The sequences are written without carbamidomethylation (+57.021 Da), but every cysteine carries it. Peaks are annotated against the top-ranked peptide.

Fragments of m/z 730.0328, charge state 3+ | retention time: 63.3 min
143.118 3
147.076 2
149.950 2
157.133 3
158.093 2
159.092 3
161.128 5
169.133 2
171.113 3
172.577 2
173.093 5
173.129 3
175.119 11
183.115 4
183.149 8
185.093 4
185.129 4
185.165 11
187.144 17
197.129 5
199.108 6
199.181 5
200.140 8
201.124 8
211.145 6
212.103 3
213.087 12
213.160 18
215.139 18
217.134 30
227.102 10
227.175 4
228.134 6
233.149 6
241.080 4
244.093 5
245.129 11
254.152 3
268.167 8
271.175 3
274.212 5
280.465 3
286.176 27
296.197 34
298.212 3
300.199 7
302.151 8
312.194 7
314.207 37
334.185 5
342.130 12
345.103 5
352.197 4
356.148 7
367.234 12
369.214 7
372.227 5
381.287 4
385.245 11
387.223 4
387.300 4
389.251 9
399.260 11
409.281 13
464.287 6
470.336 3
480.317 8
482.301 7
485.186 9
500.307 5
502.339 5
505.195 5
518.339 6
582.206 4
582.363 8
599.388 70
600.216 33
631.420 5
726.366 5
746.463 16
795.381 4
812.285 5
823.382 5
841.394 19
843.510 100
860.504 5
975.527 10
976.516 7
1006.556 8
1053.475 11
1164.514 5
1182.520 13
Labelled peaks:
m/z 175.119: y1 +R
m/z 389.251: y3 +TL
m/z 502.339: y4 +L
m/z 599.388: y5 +P
m/z 300.199: y5^2
m/z 746.463: y6 +F
m/z 843.510: y7 +P
m/z 726.366: b6
m/z 841.394: b7 +D
m/z 1053.475: b9 +PD
m/z 1182.520: b10 +E
m/z 158.093: y1-NH3
m/z 271.175: y2-NH3
m/z 372.227: y3-NH3
m/z 582.363: y5-NH3
m/z 823.382: b7-H2O
m/z 1164.514: b10-H2O
m/z 312.194: int. PLT
m/z 342.130: int. EDP
m/z 356.148: int. PEE
m/z 485.186: int. PEEE
m/z 505.195: int. PDEY
m/z 600.216: int. PEEED
Rank 1: KLPEEEDPDEYPFPLTLR, high, 99%
PTMs: none
Calculated monoisotopic mass: 2187.0736 Da
Precursor error: +1.4 ppm
Bond coverage: 10 of 17
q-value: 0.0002

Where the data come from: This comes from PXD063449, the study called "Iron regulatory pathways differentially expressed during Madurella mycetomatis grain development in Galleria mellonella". Taxonomy: Madurella mycetomatis. Conditions of this sample: strain: MM55; material: mycelia; treatment: iron limitation; time: 7 days; medium: iron-deplete yeast nitrogen base with glucose and glutamine, pH 6.5; extract: SDS lysate, FASP tryptic digest. For digestion, trypsin was used. Data were collected with HCD fragmentation on Q Exactive.